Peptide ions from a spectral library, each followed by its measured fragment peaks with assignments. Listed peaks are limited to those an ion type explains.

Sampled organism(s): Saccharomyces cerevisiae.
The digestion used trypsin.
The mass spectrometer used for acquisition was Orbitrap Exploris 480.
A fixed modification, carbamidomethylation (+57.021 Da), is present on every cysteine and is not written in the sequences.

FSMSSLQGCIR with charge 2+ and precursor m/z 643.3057
ion 101.071: 69 "immonium Q"
ion 104.053: 414 "immonium M"
ion 120.081: 670 "immonium F"
ion 175.120: 211 "y1+"
ion 191.084: 84 "int(SM-CO)"
ion 201.124: 151 "int(SL)"
ion 207.113: 287 "a2+"
ion 219.079: 84 "int(SM)"
ion 235.108: 338 "b2+"
ion 288.204: 64 "y2+"
ion 348.141: 72 "b3-H2O+"
ion 505.256: 369 "y4+"
ion 633.315: 576 "y5+"
ion 746.399: 428 "y6+"
ion 833.431: 666 "y7+"
ion 902.447: 73 "y8-H2O+"
ion 920.460: 999 "y8+"
ion 1051.503: 545 "y9+"
ion 1138.538: 336 "y10+"
Match probability: 0.99

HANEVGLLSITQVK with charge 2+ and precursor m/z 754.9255
ion 110.071: 905 "immonium H"
ion 129.102: 438 "y1-H2O+"
ion 147.112: 236 "y1+"
ion 181.109: 453 "a2+"
ion 209.103: 999 "b2+"
ion 246.181: 265 "y2+"
ion 452.189: 237 "b4+"
ion 475.288: 494 "y4+"
ion 523.264: 266 "a5+"
ion 551.260: 240 "b5+"
ion 675.404: 322 "y6+"
ion 693.370: 198 "a7+"
ion 721.360: 260 "b7+"
ion 745.925: 227 "p-H2O++"
ion 834.438: 368 "b8+"
ion 903.468: 249 "b9-H2O+"
ion 921.480: 290 "b9+"
ion 958.593: 638 "y9+"
ion 1016.543: 198 "b10-H2O+"
ion 1186.708: 193 "y11+"
ion 1263.687: 229 "b12+"
ion 1300.741: 490 "y12+"
ion 1371.791: 355 "y13+"
Match probability: 0.99

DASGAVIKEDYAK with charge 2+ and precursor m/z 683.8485
ion 129.103: 577 "y1-H2O+"
ion 136.076: 724 "immonium Y"
ion 147.112: 312 "y1+"
ion 159.077: 500 "a2+"
ion 402.162: 320 "b5+"
ion 501.236: 280 "b6+"
ion 590.816: 666 "y11++"
ion 607.264: 317 "y5-H2O+"
ion 753.384: 636 "y6+"
ion 866.466: 999 "y7+"
ion 965.536: 636 "y8+"
ion 986.471: 402 "b10+"
ion 1093.593: 390 "y10+"
Match probability: 0.99